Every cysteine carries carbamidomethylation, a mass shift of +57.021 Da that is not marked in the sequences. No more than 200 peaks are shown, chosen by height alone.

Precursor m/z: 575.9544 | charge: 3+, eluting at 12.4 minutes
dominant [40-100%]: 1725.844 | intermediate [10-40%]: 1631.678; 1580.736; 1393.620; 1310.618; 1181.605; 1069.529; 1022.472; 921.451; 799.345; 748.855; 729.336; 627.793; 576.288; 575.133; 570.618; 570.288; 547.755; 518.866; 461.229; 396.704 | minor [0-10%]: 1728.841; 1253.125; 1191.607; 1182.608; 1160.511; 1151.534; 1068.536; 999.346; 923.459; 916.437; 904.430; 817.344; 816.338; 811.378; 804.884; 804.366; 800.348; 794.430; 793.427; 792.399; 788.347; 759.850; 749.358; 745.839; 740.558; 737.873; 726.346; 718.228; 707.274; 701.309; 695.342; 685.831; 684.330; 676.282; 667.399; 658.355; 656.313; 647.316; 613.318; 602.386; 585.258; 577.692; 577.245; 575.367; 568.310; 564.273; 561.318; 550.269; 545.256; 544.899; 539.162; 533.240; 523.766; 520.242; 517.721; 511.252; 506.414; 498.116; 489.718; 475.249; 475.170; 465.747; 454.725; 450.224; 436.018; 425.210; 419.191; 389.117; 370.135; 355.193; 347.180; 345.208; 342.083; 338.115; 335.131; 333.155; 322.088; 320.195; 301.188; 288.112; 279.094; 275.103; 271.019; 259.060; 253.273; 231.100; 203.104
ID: KTEGELFESEKEATK (prob. 0.98)
Molecular formula: C74H120N18O29; Calculated monoisotopic mass: 1724.8469 Da; Precursor error: -3.2 ppm; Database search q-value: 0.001; Source protein: 60S ribosomal protein L6 (A0A3B6PN63); Position in protein: 170-184; Organism: Triticum aestivum; Measured neutral mass: 1724.841 Da
What each peak is: 1725.844 -> prec+ | 1580.736 -> y14-NH3+ | 748.855 -> y13++ | 396.704 -> y7++ | 921.451 -> y8+ | 1181.605 -> y10+ | 461.229 -> y8++ | 570.288 -> prec-NH3+++ | 695.342 -> b12-H2O++ | 301.188 -> y3-H2O+ | 904.430 -> y8-NH3+ | 511.252 -> b9++ | 647.316 -> y11-NH3++ | 1182.608 -> y10+ 13C | 684.330 -> y12++ | 749.358 -> y13++ 13C | 792.399 -> y7+ | 1068.536 -> y9+ | 916.437 -> b8-H2O+ | 545.256 -> b5+

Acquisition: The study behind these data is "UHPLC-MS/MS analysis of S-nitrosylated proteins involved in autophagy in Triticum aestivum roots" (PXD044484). The specimen is from Triticum aestivum. Sample conditions: strain: Kazanskaya Yubileinaya; material: root tips; extract: water-soluble proteins, in-gel trypsin digest of excised gel band. Digestion was done with trypsin. Data were collected on timsTOF Pro 2.